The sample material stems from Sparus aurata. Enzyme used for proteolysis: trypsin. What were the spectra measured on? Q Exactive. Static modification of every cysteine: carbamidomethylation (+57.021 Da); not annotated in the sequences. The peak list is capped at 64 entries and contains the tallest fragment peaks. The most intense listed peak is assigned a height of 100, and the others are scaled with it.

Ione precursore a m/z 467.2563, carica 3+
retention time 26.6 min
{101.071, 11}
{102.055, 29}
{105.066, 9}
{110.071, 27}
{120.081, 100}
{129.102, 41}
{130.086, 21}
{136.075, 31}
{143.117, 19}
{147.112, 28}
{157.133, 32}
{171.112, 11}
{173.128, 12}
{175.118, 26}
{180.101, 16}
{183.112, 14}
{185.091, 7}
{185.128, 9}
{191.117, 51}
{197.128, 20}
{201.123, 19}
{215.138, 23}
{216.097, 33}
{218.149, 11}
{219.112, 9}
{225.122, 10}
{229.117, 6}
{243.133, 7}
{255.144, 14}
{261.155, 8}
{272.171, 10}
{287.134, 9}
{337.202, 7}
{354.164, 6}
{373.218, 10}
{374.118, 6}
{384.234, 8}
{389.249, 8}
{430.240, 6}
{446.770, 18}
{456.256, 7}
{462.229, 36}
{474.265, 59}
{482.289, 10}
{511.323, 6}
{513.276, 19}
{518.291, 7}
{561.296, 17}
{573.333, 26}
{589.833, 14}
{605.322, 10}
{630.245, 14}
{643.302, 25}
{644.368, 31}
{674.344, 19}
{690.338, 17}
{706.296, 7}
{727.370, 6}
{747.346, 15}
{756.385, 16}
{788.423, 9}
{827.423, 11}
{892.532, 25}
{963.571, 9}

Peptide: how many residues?
A total of 13 residues.

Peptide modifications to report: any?
No modifications to list.

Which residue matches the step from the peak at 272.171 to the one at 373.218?
Gap 101.047: threonine (T), residue mass 101.048.

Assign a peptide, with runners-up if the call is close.
KAEQEGIAVTTPR
Match probability: 0.99
Alternatives: n/a

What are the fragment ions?
474.265 y4 | 644.368 y6 | 102.055 immonium E | 175.118 y1 | 573.333 y5 | 643.302 b6 | 756.385 b7 | 183.112 b2-17 | 255.144 y2-17 | 101.071 immonium Q | 827.423 b8 | 272.171 y2 | 373.218 y3 | 456.256 y4-18